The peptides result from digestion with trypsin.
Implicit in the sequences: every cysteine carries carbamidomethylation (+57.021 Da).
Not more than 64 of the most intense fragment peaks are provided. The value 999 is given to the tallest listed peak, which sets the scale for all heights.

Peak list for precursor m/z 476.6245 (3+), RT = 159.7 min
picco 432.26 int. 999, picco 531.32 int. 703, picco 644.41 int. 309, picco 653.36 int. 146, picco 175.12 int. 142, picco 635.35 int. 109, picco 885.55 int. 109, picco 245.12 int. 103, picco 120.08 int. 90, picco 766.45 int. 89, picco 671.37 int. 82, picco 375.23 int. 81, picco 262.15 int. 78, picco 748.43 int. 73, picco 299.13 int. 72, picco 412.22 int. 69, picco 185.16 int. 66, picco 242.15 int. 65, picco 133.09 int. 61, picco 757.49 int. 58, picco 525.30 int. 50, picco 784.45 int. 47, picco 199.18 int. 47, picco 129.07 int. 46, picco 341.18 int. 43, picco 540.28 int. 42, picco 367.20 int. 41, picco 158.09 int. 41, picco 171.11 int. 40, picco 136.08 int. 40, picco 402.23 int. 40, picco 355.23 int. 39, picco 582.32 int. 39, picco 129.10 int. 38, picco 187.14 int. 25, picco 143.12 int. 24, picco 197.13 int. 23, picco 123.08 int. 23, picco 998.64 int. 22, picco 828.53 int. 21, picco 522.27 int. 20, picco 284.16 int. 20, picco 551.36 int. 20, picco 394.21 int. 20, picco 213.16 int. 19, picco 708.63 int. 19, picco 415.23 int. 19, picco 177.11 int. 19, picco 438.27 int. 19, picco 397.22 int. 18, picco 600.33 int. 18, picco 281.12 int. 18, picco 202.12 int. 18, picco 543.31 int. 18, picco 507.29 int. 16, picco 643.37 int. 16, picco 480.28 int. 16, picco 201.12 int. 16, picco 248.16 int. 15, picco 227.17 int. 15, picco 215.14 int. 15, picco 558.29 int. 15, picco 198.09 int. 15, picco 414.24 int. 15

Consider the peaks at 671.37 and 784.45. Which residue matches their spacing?
Taking the difference yields 113.08, in agreement with leucine or isoleucine (L/I), residue mass 113.08.

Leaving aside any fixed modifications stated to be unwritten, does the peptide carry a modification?
The answer is no.

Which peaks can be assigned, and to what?
b2 at 129.07, internal IG-CO at 143.12, y1-NH3 at 158.09, internal IG at 171.11, y1 at 175.12, internal LV-CO at 185.16, internal TI-CO at 187.14, internal TI-H2O at 197.13, b3-H2O at 198.09, internal II-CO at 199.18, internal LS at 201.12, internal LV at 213.16, internal TI at 215.14, internal II at 227.17, internal IGA at 242.15, y2-NH3 at 245.12, y2 at 262.15, b4-H2O at 299.13, internal IIGA at 355.23, y3 at 375.23, b5-H2O at 412.22, y4-H2O at 414.24, y4-NH3 at 415.23, y4 at 432.26, b6-H2O at 525.30, y5 at 531.32, b6 at 543.31, b7-H2O at 582.32, b7 at 600.33, a8 at 643.37, y6 at 644.41, b8-H2O at 653.36, b8 at 671.37, y7 at 757.49, b9-H2O at 766.45, b9 at 784.45, y8 at 828.53, y9 at 885.55, y10 at 998.64

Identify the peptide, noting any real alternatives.
AGSTIIGALLVGLSR
Probability correct: 99%

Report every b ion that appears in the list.
b2, b6, b7, b8 and b9.

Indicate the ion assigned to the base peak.
m/z 432.26 represents y4, namely the last 4 residues (GLSR), charge 1+.

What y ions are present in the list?
y1, y2, y3, y4, y5, y6, y7, y8, y9 and y10.